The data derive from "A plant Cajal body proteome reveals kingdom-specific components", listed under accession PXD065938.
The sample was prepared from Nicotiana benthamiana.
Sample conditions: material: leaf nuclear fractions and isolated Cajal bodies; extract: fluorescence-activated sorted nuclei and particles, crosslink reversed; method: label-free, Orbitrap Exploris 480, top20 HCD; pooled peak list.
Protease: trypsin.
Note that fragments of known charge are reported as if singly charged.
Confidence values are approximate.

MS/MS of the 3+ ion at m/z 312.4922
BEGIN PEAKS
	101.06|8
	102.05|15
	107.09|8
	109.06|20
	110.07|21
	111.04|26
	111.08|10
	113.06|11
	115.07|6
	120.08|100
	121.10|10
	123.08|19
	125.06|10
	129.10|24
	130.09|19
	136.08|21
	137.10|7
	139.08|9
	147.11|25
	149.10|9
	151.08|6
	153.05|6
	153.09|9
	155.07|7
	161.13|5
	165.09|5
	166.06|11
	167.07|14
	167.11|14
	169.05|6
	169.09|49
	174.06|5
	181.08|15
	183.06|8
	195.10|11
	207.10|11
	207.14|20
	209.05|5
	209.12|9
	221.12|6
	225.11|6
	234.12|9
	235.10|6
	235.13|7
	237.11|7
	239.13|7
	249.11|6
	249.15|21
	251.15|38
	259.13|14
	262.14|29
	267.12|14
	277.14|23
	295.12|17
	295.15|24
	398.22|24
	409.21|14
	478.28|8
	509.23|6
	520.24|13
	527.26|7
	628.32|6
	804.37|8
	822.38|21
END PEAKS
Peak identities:
immonium E	102.05
immonium H	110.07
immonium F	120.08
y1-H2O	129.10
y1-NH3	130.09
y1	147.11
b2	251.15
y2	262.14
b3	398.22
y3	409.21
y4-H2O	520.24
b4	527.26
y6-H2O	804.37
y6	822.38
Call: IHFEFDK - almost certain
Modifications: none | Molecular formula: C45H62N10O12 | Matched intensity: 38% | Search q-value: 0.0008 | Stretches of unproven order: none